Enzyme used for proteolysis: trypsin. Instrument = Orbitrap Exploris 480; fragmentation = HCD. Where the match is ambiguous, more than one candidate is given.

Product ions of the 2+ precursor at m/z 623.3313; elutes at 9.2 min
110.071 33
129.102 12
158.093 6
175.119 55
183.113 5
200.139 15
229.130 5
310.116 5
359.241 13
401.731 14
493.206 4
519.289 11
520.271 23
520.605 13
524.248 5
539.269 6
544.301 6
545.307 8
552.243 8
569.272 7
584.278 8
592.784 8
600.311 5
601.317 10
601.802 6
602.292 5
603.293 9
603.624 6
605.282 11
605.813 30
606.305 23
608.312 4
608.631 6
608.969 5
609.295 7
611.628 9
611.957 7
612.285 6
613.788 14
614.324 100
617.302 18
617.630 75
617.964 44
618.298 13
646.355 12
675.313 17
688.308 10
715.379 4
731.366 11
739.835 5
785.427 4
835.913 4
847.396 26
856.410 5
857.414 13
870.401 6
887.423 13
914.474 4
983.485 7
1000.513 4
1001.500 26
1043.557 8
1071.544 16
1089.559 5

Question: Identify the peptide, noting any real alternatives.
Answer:
  QVSERTGELAR (0.99)

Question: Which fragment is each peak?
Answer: 158.09 [y_1-NH3+] | 175.12 [y_1+] | 200.14 [a_2+] | 229.13 [y_2-NH3+] | 359.24 [y_3+] | 401.73 [y_7++] | 545.31 [y_5+] | 600.31 [b_5+] | 614.32 [precursor-H2O++] | 646.36 [y_6+] | 785.43 [y_7-NH3+] | 870.40 [b_8-NH3+] | 887.42 [b_8+] | 914.47 [y_8-NH3+] | 983.49 [b_9-NH3+] | 1000.51 [b_9+] | 1001.50 [y_9-NH3+] | 1071.54 [b_10+]

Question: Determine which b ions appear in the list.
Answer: b5, b8, b9 and b10.